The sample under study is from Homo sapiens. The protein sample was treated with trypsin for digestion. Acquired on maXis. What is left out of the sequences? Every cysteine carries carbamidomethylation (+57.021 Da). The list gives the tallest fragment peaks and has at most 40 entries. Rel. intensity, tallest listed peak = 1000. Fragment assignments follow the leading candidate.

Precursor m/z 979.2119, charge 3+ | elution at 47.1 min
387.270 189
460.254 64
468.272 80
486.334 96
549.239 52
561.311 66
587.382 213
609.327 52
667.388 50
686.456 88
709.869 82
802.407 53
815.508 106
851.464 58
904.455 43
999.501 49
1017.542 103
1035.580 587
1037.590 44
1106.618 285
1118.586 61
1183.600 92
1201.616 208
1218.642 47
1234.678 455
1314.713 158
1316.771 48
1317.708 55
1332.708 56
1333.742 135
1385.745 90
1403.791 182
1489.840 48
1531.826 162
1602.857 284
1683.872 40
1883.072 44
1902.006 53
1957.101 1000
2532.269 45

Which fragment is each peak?
387.270 -> y_3 +LVR, 486.334 -> y_4 +V, 587.382 -> y_5 +T, 686.456 -> y_6 +V, 815.508 -> y_7 +E, 1035.580 -> y_9 +GY, 1106.618 -> y_10 +A, 1234.678 -> y_11 +Q, 1333.742 -> y_12 +V, 667.388 -> y_12^2, 460.254 -> b_5, 561.311 -> b_6 +T, 904.455 -> b_10, 1017.542 -> b_11 +L, 1118.586 -> b_12 +T, 1332.708 -> b_14 +TL, 1531.826 -> b_16 +AQ, 1602.857 -> b_17 +A, 609.327 -> y_11-17^2, 1902.006 -> y_18-17, 1201.616 -> b_13-18, 1314.713 -> b_14-18, 1385.745 -> b_15-18, 2532.269 -> b_26-17

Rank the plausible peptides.
AIFGATGQTGLTTLAQAVQAGYEVTVLVR (90%)

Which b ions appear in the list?
b5, b6, b10, b11, b12, b14, b16 and b17.